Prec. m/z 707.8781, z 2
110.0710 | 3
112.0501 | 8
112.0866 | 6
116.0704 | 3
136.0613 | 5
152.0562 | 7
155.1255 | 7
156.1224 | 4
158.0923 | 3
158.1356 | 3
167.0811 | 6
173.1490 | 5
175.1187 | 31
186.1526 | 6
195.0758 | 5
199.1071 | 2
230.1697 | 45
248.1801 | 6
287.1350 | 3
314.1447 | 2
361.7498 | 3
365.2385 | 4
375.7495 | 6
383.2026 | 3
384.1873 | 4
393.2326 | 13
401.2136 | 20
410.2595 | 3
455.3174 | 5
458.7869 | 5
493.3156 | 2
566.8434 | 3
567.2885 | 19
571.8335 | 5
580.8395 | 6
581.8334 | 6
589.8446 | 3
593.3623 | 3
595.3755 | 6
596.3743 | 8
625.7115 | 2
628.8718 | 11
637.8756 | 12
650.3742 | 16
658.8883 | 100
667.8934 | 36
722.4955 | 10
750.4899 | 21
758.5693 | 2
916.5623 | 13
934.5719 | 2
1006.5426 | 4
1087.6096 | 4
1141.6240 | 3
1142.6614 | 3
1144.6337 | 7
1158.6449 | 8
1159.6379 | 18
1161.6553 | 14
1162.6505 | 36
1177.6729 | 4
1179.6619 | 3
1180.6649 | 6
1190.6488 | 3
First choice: [+229.1629]-YK[+229.1629]PS[+79.9663]PER
Probability correct: 95%
PTMs: a TMT 6/10/11-plex tag on the N-terminus, a TMT 6/10/11-plex tag on K2 and phosphorylation on S4
Formula: C55[13C]8H102N13[15N]2O19P
Monoisotopic mass: 1413.7423 Da
Error: -0.5 ppm
Explained intensity: 50%
Neutral mass: 1413.742 Da
Fragment ions: 112.0866 immonium R-NH3; 158.0923 y1-NH3; 175.1187 y1; 230.1697 cleaved tag; 287.1350 y2-NH3; 365.2385 a1; 383.2026 y3-H2O; 384.1873 y3-NH3; 393.2326 b1; 401.2136 y3; 455.3174 internal-K[+229.1629]P; 458.7869 b4-H3PO4^2+; 567.2885 y5-H3PO4; 571.8335 b6-H3PO4^2+; 658.8883 precursor-H3PO4^2+; 722.4955 a2; 750.4899 b2; 916.5623 b4-H3PO4; 1142.6614 b6-H3PO4

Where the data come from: Sample: Homo sapiens. Digestion was done with trypsin. Instrument of acquisition: Q Exactive.